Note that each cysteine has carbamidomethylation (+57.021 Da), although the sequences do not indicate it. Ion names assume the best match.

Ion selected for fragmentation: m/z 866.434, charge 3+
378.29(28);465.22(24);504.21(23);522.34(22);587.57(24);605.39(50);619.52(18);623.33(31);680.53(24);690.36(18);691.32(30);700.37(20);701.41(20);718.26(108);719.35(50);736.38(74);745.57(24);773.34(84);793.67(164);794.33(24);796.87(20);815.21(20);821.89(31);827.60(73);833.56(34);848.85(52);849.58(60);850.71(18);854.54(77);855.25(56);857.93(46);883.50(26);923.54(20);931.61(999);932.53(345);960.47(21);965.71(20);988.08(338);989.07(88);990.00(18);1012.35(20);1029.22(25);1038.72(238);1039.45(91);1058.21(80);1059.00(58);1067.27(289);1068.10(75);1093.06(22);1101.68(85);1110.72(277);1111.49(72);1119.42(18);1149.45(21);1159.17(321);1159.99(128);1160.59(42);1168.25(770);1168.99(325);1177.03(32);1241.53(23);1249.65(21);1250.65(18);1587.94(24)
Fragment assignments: [(680.53, "y12(2+)"), (793.67, "y14(2+) +PE"), (857.93, "y15(2+) +E"), (931.61, "y16(2+) +F"), (988.08, "y17(2+) +I"), (1038.72, "y18(2+) +T"), (1067.27, "y19(2+) +G"), (1110.72, "y20(2+) +S"), (1168.25, "y21(2+) +D"), (1249.65, "y22(2+) +Y"), (378.29, "b3 +VYD"), (465.22, "b4 +S"), (522.34, "b5 +G"), (623.33, "b6 +T"), (736.38, "b7 +I"), (883.50, "b8 +F"), (1101.68, "y20-H2O(2+)"), (1159.17, "y21-H2O(2+)"), (773.34, "y21-H2O(3+)"), (504.21, "b5-H2O"), (605.39, "b6-H2O"), (718.26, "b7-H2O"), (719.35, "b7-H2O 13C")]
ID: VYDSGTIFEPEILDITDDDLKAK
Estimated confidence: 90%
Modified residues: none
Monoisotopic mass: 2596.2796 Da
Share of listed intensity explained: 65%
Observed mass: 2596.280 Da

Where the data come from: This one is from Magallana gigas. Sample details: material: gill mitochondria; extract: phosphoprotein-enriched mitochondrial proteins. For digestion, trypsin was used. Fragment masses are of low resolution, good to about 0.5 m/z.